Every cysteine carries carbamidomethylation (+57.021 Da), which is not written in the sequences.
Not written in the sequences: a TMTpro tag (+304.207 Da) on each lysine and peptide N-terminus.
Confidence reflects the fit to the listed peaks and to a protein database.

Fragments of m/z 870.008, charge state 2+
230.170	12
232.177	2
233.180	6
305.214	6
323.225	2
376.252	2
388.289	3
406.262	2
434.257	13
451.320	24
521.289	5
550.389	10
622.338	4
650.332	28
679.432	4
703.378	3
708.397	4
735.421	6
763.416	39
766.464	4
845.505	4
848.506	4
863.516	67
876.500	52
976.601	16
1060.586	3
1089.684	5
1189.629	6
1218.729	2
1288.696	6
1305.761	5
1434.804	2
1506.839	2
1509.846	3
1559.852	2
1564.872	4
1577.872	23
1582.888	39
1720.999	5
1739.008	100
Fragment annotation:
| m/z | ion |
|---|---|
| 1739.008 | precursor |
| 863.516 | y5 |
| 876.500 | b5 |
| 763.416 | b4 |
| 650.332 | b3 |
| 451.320 | y1 |
| 976.601 | y6 |
| 434.257 | b1 |
| 550.389 | y2 |
| 305.214 | tag ion |
| 1189.629 | b8 |
| 735.421 | a4 |
| 1288.696 | b9 |
| 1305.761 | y9 |
| 1089.684 | y7 |
| 521.289 | b2 |
| 679.432 | y3 |
| 622.338 | a3 |
| 848.506 | a5 |
| 766.464 | y4 |
| 845.505 | y5-H2O |
| 1060.586 | b7 |
| 406.262 | a1 |
| 1218.729 | y8 |
Putative IDs: {"ESEILPSEVK": "confident, 99%"}
Mods: only the fixed ones
Elemental formula: C65[13C]14H133N13[15N]4O25
Matched intensity: 79%
Source protein: Protein AHNAK2 isoform X1 (AHNAK2, A0A9F5IB33)
Residues: 4018-4027
Precursor neutral mass: 1738.001 Da

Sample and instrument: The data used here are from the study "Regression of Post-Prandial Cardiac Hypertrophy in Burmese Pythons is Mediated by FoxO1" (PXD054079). The sample was sourced from Python bivittatus. The sample: material: heart ventricle tissue; mixed: pooled feeding timepoints (TMT multiplex). Digest: trypsin. Acquisition was done on Q Exactive HF-X. Processing: isotope clusters collapsed and converted to charge 1; other peaks left as measured.